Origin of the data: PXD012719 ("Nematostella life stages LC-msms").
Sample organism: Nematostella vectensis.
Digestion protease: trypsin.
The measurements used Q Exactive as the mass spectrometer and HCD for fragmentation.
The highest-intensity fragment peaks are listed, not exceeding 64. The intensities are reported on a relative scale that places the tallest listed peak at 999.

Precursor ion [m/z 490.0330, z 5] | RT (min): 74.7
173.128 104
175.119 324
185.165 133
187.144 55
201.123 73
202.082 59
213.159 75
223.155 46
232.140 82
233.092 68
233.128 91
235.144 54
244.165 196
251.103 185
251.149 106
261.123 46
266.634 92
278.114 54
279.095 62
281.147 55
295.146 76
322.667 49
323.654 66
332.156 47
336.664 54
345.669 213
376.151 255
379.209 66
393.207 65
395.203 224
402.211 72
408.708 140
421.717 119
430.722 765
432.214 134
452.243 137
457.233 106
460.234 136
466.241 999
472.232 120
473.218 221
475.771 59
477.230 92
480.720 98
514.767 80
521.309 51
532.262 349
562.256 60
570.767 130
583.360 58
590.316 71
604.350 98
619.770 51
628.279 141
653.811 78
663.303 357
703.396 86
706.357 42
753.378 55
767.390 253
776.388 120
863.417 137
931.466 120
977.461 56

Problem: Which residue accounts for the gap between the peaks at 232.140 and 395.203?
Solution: The match is tyrosine (Y): gap 163.063, residue mass 163.063.

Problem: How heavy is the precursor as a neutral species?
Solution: That works out to 2445.129 Da: (m/z − 1.00728) × 5.

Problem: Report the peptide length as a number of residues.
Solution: Residues: 21.

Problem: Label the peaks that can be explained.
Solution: 175.12 = y1 +R, 232.14 = y2 +G, 395.20 = y3 +Y, 532.26 = y4 +H, 266.63 = y4^2, 663.30 = y5 +M, 332.16 = y5^2, 776.39 = y6 +L, 863.42 = y7 +S, 432.21 = y7^2, 977.46 = y8 +N, 570.77 = y9^2 +Y, 628.28 = y10^2 +D, 251.15 = b2 +HL, 295.15 = b5^2 +NSH, 345.67 = b6^2 +T, 402.21 = b7^2 +L, 430.72 = b8^2 +G, 931.47 = b9 +A, 466.24 = b9^2, 514.77 = b10^2 +P, 653.81 = b12^2 +YD, 480.72 = y8-NH3^2, 562.26 = y9-NH3^2, 619.77 = y10-NH3^2, 336.66 = b6-H2O^2, 393.21 = b7-H2O^2, 421.72 = b8-H2O^2, 457.23 = b9-H2O^2, 223.16 = a2, 173.13 = SL-CO internal, 201.12 = SL internal, 202.08 = NS internal, 233.13 = PY-CO internal, 251.10 = YD-CO internal, 261.12 = PY internal, 278.11 = YN internal, 279.10 = YD internal, 376.15 = PYD internal

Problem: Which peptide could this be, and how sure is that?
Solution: HLNSHTLGAPYDYNSLMHYGR
Confidence: high, 99%
Other candidates: none